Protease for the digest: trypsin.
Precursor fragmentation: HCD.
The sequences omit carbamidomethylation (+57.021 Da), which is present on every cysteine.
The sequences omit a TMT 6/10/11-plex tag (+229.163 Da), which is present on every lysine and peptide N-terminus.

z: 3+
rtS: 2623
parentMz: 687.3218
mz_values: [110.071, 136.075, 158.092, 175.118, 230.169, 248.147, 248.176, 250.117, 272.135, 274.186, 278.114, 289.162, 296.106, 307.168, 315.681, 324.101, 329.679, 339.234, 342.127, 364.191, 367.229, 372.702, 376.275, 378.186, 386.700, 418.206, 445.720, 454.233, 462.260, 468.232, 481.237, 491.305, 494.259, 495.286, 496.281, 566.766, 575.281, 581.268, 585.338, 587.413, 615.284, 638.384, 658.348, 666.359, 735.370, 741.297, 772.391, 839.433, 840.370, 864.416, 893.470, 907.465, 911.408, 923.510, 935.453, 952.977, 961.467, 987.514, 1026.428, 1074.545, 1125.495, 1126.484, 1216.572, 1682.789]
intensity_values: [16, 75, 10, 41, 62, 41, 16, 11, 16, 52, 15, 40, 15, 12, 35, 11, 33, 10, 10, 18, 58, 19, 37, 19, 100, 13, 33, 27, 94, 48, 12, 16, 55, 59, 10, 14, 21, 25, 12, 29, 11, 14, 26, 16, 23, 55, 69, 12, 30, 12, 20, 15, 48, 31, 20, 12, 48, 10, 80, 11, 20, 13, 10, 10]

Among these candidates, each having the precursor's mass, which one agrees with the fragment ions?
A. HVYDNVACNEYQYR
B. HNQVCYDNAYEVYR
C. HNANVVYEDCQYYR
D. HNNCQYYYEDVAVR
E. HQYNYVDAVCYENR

E (HQYNYVDAVCYENR). b and y ions that find a matching peak: 3 for A, 2 for B, 3 for C, 3 for D and 19 for E.

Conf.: very high
Assigned peaks: {"386.700": "b4++", "1026.428": "y8", "136.075": "imm(Y)", "772.391": "b4", "230.169": "intact tag", "495.286": "b2", "367.229": "b1", "741.297": "y5", "468.232": "b5++", "911.408": "y7", "248.147": "b2++", "175.118": "y1", "289.162": "y2", "329.679": "b3++", "840.370": "y6", "658.348": "b3", "581.268": "y4", "575.281": "b7++", "1125.495": "y9", "935.453": "b5", "378.186": "b4-NH3++", "272.135": "y2-NH3", "110.071": "imm(H)", "296.106": "CY-CO internal", "278.114": "YN internal", "907.465": "a5", "566.766": "b7-NH3++", "418.206": "y3", "324.101": "CY internal", "250.117": "YN-CO internal", "158.092": "y1-NH3", "339.234": "a1"}